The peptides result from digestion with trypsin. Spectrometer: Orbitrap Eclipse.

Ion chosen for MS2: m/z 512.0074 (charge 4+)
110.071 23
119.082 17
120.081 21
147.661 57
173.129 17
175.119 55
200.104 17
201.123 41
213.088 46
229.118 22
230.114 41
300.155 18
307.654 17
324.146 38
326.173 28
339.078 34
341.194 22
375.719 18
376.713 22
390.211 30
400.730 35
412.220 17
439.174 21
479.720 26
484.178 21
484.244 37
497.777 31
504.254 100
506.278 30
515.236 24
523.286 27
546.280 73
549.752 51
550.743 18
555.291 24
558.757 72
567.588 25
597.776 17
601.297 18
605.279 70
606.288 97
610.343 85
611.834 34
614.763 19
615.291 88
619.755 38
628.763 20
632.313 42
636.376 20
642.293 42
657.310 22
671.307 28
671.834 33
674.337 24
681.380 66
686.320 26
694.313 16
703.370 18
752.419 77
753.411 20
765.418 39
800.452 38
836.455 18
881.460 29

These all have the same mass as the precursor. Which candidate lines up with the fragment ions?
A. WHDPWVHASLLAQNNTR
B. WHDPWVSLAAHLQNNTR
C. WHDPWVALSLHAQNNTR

Best fit: A
A count of matched b and y ions gives 11 for A, 6 for B and 7 for C.

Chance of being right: 99%
Annotated peaks:
110.07,imm. H
175.12,y1
307.65,y5-H2O(2+)
324.15,b2
390.21,y3
439.17,b3
479.72,b7(2+)
504.25,y4
515.24,b8(2+)
549.75,b9-H2O(2+)
558.76,b9(2+)
606.29,b10-H2O(2+)
615.29,b10(2+)
632.31,y5
671.83,b11(2+)
686.32,y6-NH3
Probably co-isolated: QALLDLEAAGQLHR (3+), giving b2 200.10, y5 610.34, y6 681.38, y7 752.42, y8 881.46